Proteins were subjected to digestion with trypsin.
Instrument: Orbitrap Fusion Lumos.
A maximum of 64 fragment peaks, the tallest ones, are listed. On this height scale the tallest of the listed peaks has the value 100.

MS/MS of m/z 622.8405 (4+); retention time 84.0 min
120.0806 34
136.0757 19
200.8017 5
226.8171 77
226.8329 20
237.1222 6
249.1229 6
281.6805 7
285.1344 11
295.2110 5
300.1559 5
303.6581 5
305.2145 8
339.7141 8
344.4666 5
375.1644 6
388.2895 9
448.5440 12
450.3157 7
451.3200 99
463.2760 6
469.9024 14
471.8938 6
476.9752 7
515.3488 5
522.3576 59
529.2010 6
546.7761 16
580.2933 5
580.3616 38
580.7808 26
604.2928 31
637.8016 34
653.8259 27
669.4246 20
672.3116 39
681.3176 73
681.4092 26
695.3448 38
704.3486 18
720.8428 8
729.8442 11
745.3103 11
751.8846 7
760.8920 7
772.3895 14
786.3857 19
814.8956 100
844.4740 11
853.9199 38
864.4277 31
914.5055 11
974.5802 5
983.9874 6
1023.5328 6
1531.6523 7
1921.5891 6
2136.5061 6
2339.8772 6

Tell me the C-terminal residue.
K = lysine.

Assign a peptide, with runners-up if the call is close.
- HFDEMK(+304.21)DVTIADLFAK(+304.21) 99%

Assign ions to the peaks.
451.3200 (y(1)); 522.3576 (y(2)); 695.3448 (b(9)-H2O++); 853.9199 (b(12)++); 120.0806 (immonium F); 604.2928 (b(7)++); 653.8259 (b(8)++); 669.4246 (y(3)); 704.3486 (b(9)++); 546.7761 (b(6)++); 469.9024 (b(9)+++); 285.1344 (b(2)); 305.2145 (cleaved tag); 751.8846 (b(10)-H2O++); 760.8920 (b(10)++); 529.2010 (b(4)); 983.9874 (b(14)++); 300.1559 (int(IAD))